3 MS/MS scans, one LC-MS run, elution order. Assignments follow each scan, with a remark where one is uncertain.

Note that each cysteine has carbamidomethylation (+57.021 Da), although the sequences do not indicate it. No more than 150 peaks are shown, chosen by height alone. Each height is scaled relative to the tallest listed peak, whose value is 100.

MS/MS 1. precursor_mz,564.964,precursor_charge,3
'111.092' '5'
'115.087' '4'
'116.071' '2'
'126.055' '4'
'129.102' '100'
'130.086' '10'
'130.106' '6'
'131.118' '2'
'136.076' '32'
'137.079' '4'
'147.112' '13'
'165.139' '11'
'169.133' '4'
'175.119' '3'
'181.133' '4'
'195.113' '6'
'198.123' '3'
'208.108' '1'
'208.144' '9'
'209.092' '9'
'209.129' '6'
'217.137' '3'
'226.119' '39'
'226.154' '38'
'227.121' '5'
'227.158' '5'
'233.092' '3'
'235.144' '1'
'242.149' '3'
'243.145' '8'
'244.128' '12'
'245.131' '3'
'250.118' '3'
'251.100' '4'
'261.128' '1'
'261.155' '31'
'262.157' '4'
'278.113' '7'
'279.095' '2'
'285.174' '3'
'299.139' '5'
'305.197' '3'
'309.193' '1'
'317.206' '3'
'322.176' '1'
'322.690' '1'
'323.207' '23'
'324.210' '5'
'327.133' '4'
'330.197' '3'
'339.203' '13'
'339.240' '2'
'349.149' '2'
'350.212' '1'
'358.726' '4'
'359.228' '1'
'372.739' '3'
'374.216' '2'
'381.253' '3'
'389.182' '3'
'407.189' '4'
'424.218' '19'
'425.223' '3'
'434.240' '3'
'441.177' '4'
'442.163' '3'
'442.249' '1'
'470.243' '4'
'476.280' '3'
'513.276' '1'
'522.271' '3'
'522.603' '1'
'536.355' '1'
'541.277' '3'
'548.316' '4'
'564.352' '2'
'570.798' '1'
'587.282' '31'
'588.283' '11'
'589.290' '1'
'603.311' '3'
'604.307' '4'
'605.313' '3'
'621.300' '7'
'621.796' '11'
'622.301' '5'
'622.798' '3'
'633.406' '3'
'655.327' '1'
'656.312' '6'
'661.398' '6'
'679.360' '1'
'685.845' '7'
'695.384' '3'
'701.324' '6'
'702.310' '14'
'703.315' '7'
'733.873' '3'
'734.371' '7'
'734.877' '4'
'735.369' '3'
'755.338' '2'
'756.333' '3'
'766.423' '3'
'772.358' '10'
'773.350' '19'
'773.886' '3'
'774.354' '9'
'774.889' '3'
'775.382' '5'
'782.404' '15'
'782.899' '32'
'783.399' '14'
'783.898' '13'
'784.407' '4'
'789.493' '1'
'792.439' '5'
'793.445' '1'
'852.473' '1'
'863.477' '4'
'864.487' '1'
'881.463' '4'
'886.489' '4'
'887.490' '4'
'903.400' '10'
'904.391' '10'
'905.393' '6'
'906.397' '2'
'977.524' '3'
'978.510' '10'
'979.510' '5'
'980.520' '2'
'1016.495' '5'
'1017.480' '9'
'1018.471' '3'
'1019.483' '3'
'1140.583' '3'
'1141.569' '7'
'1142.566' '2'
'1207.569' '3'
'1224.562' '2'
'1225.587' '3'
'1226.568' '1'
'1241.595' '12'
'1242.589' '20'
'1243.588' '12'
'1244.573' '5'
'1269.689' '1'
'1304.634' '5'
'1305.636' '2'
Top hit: KPPKPQLMAN(deam)YYNK
Confidence: 60%
Alternatives: KPPKPQ(deam)LMANYYNK, probability 35%
Protein's organism: Homo sapiens
Observed mass: 1691.870 Da
Annotation (top candidate): y1 147.11 | y2 261.16 | y3 424.22 | y4 587.28 | y5 702.31 | y6 773.35 | y7 904.39 | y8 1017.48 | y10 1242.59 | y10^2 621.80 | y11^2 685.85 | y12^2 734.37 | y13^2 782.90 | b2 226.15 | b3 323.21 | b7 789.49 | b11 1269.69 | b13^2 773.89 | y1-H2O 129.10 | y1-NH3 130.09 | y2-H2O 243.15 | y2-NH3 244.13 | y3-NH3 407.19 | y6-NH3 756.33 | b2-H2O 208.14 | b2-NH3 209.13 | b3-H2O 305.20 | b6-NH3^2 330.20 | internal-PP 195.11 | internal-PQ-CO 198.12 | internal-LM-CO 217.14 | internal-PQ 226.12 | internal-QL 242.15 | internal-LM 245.13 | internal-YN-CO 250.12 | internal-YN 278.11 | internal-YY-CO 299.14 | internal-YY 327.13 | internal-PQL 339.20 | internal-YYN 441.18 | internal-N(deam)YY 442.16 | internal-PQLM 470.24 | internal-PPKPQ 548.32 | internal-PKPQL 564.35 | internal-PQLMAN(deam) 656.31 | imm(Y) 136.08 | y1-H2O isotope 130.11 | imm(Y) isotope 137.08 | internal-PQ isotope 227.12 | b2 isotope 227.16 | y2 isotope 262.16 | b3 isotope 324.21 | y3 isotope 425.22 | y4 isotope 588.28 | y4 2nd isotope 589.29 | y10^2 isotope 622.30 | y10^2 2nd isotope 622.80 | y5 isotope 703.32 | y12^2 isotope 734.88 | y6 isotope 774.35 | y13^2 isotope 783.40 | y13^2 2nd isotope 783.90 | y13^2 3rd isotope 784.41 | y7 isotope 905.39 | y7 2nd isotope 906.40 | y10 isotope 1243.59

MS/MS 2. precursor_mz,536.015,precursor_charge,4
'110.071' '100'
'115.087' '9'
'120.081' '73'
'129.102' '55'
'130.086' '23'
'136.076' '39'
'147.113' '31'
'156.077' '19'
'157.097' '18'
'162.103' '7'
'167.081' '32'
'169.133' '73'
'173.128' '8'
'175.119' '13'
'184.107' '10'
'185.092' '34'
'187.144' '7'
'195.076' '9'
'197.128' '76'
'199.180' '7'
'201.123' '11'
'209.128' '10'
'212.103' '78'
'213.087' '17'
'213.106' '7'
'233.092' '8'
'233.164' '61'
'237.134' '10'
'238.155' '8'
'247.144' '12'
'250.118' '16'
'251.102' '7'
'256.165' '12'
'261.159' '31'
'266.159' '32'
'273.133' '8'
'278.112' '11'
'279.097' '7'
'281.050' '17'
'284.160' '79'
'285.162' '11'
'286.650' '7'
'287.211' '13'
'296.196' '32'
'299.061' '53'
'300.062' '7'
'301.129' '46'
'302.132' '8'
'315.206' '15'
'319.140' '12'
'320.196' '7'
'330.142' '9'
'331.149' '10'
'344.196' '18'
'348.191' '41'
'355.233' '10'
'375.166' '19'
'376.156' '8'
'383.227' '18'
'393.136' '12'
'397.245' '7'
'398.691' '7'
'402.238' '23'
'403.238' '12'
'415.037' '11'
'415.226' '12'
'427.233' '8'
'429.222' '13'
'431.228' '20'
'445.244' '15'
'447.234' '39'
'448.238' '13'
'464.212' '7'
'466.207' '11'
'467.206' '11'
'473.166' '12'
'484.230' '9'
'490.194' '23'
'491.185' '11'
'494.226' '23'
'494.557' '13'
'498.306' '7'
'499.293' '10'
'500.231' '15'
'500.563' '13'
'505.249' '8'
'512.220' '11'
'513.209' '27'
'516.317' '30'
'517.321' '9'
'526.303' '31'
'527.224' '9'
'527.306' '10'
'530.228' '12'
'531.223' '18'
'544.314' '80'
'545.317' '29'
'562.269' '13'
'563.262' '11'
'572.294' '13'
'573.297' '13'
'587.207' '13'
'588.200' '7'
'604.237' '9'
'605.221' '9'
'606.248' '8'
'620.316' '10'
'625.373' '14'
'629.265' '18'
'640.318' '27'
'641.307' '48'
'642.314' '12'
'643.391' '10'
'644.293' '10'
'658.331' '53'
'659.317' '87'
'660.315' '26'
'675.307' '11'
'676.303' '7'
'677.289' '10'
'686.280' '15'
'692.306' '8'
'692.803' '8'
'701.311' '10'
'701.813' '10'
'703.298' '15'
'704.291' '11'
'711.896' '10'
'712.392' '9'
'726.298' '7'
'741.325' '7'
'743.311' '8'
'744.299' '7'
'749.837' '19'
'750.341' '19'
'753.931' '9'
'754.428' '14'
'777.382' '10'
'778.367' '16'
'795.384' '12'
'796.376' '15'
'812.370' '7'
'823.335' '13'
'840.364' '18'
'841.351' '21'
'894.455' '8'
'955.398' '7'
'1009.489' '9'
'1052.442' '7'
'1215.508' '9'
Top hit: FLSPVVPNYDNVHPN(deam)YHK
Confidence: 45%
Alternatives: FLSPVVPN(deam)YDNVHPNYHK, probability 40%; FLSPVVPNYDN(deam)VHPNYHK, probability 10%
Protein's organism: Homo sapiens
Observed mass: 2140.031 Da
Annotation (top candidate): y1 147.11 | y3 447.23 | y4 562.27 | y5 659.32 | y6 796.38 | y6^2 398.69 | y8 1009.49 | y8^2 505.25 | y10^2 644.29 | y11^2 701.31 | y12^2 749.84 | y12^3 500.23 | b2 261.16 | b3 348.19 | b4 445.24 | b5 544.31 | b6 643.39 | y1-H2O 129.10 | y1-NH3 130.09 | y3-H2O 429.22 | y11-H2O^2 692.31 | y11-NH3^2 692.80 | y12-NH3^2 741.33 | b4-H2O 427.23 | b5-H2O 526.30 | b6-H2O 625.37 | a2 233.16 | a3 320.20 | a5 516.32 | internal-SPV 284.16 | internal-PVV 296.20 | internal-PNY 375.17 | internal-SPVV 383.23 | internal-LSPV 397.25 | internal-DNVH 466.21 | internal-PNYD 490.19 | internal-HPN(deam)Y 513.21 | internal-PNYDN 604.24 | imm(H) 110.07 | imm(F) 120.08 | imm(Y) 136.08 | internal-SPV isotope 285.16 | y3 isotope 448.24 | y12^3 isotope 500.56 | a5 isotope 517.32 | b5-H2O isotope 527.31 | b5 isotope 545.32 | y5 isotope 660.32 | y11^2 isotope 701.81 | y12^2 isotope 750.34

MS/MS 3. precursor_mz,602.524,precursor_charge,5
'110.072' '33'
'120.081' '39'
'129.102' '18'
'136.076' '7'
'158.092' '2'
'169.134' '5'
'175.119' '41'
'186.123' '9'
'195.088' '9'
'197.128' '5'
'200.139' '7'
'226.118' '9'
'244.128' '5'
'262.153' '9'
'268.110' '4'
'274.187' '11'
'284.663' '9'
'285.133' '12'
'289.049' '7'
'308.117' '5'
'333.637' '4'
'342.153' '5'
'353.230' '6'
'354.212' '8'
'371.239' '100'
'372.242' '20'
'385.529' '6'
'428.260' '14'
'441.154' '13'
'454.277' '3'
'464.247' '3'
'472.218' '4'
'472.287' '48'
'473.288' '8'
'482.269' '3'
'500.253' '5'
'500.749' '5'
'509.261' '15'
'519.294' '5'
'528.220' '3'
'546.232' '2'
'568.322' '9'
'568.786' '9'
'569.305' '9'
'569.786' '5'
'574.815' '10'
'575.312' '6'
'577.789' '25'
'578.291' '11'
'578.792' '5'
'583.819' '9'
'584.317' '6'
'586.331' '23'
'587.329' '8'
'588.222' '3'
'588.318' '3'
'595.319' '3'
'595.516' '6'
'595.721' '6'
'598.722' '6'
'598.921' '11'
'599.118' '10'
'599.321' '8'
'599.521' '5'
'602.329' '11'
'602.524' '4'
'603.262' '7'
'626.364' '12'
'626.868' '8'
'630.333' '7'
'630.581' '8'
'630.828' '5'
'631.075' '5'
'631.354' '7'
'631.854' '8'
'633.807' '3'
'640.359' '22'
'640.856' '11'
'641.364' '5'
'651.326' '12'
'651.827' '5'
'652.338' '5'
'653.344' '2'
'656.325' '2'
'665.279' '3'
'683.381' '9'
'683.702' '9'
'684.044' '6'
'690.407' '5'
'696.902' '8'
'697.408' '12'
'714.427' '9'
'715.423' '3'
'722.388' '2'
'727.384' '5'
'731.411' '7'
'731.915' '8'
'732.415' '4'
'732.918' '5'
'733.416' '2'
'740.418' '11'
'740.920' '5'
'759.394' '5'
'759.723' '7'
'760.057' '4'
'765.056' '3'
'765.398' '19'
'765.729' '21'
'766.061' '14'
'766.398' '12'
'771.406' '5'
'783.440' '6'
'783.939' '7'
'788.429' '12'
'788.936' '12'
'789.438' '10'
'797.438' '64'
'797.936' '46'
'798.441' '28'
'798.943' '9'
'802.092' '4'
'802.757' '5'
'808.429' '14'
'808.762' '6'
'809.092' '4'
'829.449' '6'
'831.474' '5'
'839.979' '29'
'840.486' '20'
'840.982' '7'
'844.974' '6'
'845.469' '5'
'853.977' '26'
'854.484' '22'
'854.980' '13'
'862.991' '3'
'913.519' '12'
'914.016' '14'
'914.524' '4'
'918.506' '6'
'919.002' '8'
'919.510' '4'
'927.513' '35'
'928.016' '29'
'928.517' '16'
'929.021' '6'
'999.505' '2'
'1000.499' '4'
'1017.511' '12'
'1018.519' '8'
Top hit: EGERPSLRLQLLSNLFHGMDKNTPVR at M+1
Confidence: 90%
Elemental formula: C130H215N41O39S
Theoretical neutral mass: 3006.5822 Da
Protein's organism: Homo sapiens
Observed mass: 3007.584 Da (M+1 peak)
Annotation: y1 175.12 | y2 274.19 | y3 371.24 | y3^2 186.12 | y4 472.29 | y5 586.33 | y6 714.43 | y7 829.45 | y9 1017.51 | y9^2 509.26 | y10^2 577.79 | y10^3 385.53 | y11^2 651.33 | b4 472.22 | b5^2 285.13 | b10^2 583.82 | b11^2 640.36 | b12^2 696.90 | b13^2 740.42 | b14^2 797.44 | b15^2 853.98 | b16^2 927.51 | b20^3 765.40 | y1-NH3 158.09 | y3-H2O 353.23 | y3-NH3 354.21 | y4-H2O 454.28 | y5-H2O 568.32 | y5-NH3 569.31 | y5-H2O^2 284.66 | y9-H2O 999.51 | y9-NH3 1000.50 | y9-H2O^2 500.25 | y9-NH3^2 500.75 | y10-H2O^2 568.79 | b10-H2O^2 574.82 | b11-H2O^2 631.35 | b11-NH3^2 631.85 | b13-H2O^2 731.41 | b14-H2O^2 788.43 | b15-H2O^2 844.97 | b16-H2O^2 918.51 | b16-NH3^2 919.00 | p-H2O^5 598.72 | p-NH3^5 598.92 | internal-PV-CO 169.13 | internal-HG 195.09 | internal-PV 197.13 | internal-DK 244.13 | internal-FHG 342.15 | internal-HGMD 441.15 | imm(H) 110.07 | imm(F) 120.08 | y3 isotope 372.24 | y4 isotope 473.29 | b10-H2O^2 isotope 575.31 | y10^2 isotope 578.29 | y10^2 2nd isotope 578.79 | b10^2 isotope 584.32 | y5 isotope 587.33 | p-NH3^5 isotope 599.12 | p-NH3^5 2nd isotope 599.32 | p-NH3^5 3rd isotope 599.52 | b11^2 isotope 640.86 | y11^2 isotope 651.83 | b12^2 isotope 697.41 | b13-H2O^2 isotope 731.92 | b13-H2O^2 2nd isotope 732.42 | b13-H2O^2 3rd isotope 732.92 | b13^2 isotope 740.92 | b20^3 isotope 765.73 | b20^3 2nd isotope 766.06 | b20^3 3rd isotope 766.40 | b14-H2O^2 isotope 788.94 | b14-H2O^2 2nd isotope 789.44 | b14^2 isotope 797.94 | b14^2 2nd isotope 798.44 | b14^2 3rd isotope 798.94 | b15-H2O^2 isotope 845.47 | b15^2 isotope 854.48 | b15^2 2nd isotope 854.98 | b16-NH3^2 isotope 919.51 | b16^2 isotope 928.02 | b16^2 2nd isotope 928.52 | b16^2 3rd isotope 929.02 | y9 isotope 1018.52

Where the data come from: Sample from Homo sapiens. Digestion: trypsin. Fragmentation technique: HCD.